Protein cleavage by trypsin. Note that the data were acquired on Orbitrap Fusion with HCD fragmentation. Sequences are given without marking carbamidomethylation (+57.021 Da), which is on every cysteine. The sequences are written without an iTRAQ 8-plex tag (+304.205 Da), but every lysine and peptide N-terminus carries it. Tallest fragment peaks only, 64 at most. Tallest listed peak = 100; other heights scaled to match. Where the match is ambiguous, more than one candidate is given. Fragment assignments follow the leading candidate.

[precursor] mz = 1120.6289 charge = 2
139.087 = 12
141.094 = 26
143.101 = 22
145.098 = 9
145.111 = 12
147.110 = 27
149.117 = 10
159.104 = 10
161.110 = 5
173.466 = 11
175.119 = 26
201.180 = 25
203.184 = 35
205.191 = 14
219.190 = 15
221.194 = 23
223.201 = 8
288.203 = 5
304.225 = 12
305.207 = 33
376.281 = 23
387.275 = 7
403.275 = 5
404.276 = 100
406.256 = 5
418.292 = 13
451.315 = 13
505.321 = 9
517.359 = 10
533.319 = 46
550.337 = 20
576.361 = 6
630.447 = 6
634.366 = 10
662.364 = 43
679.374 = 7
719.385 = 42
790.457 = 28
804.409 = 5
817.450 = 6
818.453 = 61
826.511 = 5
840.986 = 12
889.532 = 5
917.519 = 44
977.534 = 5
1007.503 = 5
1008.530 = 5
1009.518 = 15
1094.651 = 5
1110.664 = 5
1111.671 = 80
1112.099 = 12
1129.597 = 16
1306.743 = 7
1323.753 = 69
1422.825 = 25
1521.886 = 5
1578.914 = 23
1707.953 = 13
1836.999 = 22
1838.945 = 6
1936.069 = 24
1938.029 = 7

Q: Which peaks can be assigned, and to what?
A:
m/z 175.119: y1 +R
m/z 288.203: y2 +L
m/z 387.275: y3 +V
m/z 550.337: y4 +Y
m/z 679.374: y5 +E
m/z 1111.671: y6 +K
m/z 1323.753: y8 +PD
m/z 1422.825: y9 +V
m/z 1521.886: y10 +V
m/z 1578.914: y11 +G
m/z 1707.953: y12 +E
m/z 1836.999: y13 +E
m/z 404.276: b1 +V
m/z 533.319: b2 +E
m/z 662.364: b3 +E
m/z 719.385: b4 +G
m/z 818.453: b5 +V
m/z 917.519: b6 +V
m/z 1129.597: b8 +PD
m/z 1094.651: y6-NH3
m/z 1306.743: y8-NH3
m/z 1936.069: b12-NH3
m/z 376.281: a1
m/z 505.321: a2
m/z 634.366: a3
m/z 790.457: a5
m/z 889.532: a6

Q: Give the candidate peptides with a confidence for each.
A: VEEGVVPDKEYVLR (confidence 99%)

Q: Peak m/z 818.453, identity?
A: The ion b5 accounts for m/z 818.453: the first 5 residues (VEEGV), charge 1+.